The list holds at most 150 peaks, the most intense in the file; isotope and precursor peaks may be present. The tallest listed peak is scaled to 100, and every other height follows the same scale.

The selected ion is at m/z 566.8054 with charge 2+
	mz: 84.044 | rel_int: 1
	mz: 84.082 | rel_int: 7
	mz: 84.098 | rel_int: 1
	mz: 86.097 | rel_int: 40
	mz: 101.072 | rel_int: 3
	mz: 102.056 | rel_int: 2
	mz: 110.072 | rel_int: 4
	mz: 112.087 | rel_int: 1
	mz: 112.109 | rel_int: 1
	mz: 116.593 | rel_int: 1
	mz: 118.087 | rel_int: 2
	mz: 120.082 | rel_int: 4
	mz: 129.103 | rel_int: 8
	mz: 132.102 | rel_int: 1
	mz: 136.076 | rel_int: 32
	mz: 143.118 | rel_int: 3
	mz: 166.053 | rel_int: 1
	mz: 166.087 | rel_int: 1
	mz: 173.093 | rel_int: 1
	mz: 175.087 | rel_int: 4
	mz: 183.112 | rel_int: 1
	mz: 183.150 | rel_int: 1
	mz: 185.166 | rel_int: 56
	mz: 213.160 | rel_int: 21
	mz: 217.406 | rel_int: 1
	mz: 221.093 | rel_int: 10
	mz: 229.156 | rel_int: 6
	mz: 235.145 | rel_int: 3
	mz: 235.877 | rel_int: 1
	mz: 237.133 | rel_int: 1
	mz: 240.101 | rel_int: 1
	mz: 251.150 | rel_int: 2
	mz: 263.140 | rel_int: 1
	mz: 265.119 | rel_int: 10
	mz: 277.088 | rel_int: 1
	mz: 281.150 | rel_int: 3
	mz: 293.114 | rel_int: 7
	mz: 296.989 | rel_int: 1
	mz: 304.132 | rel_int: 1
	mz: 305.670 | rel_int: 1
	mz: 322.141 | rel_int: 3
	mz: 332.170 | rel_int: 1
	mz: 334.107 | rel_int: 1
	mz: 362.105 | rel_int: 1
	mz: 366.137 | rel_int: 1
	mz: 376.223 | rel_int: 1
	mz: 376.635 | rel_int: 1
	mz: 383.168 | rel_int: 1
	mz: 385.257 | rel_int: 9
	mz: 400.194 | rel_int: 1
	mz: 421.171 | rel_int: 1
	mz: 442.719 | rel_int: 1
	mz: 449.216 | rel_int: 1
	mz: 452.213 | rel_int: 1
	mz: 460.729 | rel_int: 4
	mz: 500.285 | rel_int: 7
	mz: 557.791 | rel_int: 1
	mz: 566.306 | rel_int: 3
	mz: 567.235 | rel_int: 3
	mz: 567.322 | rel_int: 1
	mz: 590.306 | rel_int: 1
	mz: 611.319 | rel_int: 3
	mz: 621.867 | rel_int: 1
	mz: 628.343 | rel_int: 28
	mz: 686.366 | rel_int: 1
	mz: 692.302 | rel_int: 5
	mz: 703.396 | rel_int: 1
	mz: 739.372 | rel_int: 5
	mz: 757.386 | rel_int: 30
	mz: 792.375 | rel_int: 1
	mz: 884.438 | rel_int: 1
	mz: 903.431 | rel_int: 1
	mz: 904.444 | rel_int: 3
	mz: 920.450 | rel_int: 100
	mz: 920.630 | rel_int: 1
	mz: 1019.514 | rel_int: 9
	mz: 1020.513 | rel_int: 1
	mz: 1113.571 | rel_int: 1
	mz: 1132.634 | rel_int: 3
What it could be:
  LVYEQDRPL (99%)
PTMs: none
Calculated monoisotopic mass: 1131.5924 Da
Mass error: +3.4 ppm
Bond coverage: 8 of 8
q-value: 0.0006
Taxon: Homo sapiens
Order taken from the database: none
Peak identities:
ion	m/z
y(1) +L	132.102
y(2) +P	229.156
y(3) +R	385.257
y(4) +D	500.285
y(5) +Q	628.343
y(6) +E	757.386
y(7) +Y	920.450
y(7)++	460.729
y(8) +V	1019.514
b(2) +LV	213.160
b(3) +Y	376.223
y(5)-NH3	611.319
y(5)-H2O++	305.670
y(6)-H2O	739.372
y(7)-NH3	903.431
y(7)-NH3++	452.213
a(2)	185.166
int VY-CO	235.145
int VY	263.140
int YE-CO	265.119
int YE	293.114
int QDR	400.194
int YEQ	421.171
imm E-H2O	84.044
imm L/I	86.097
imm Q	101.072
imm E	102.056
imm R-NH3	112.087
imm Y	136.076
y(8) iso1	1020.513

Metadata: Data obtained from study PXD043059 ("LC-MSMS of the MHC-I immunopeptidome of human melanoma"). Origin (species): Homo sapiens. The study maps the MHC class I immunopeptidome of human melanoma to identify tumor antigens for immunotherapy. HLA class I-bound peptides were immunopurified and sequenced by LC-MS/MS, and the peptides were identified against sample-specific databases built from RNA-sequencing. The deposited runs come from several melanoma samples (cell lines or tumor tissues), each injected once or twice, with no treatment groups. Sample conditions: extract: MHC class I immunoprecipitated peptides. Protease: none. Spectra were acquired on orbitrap.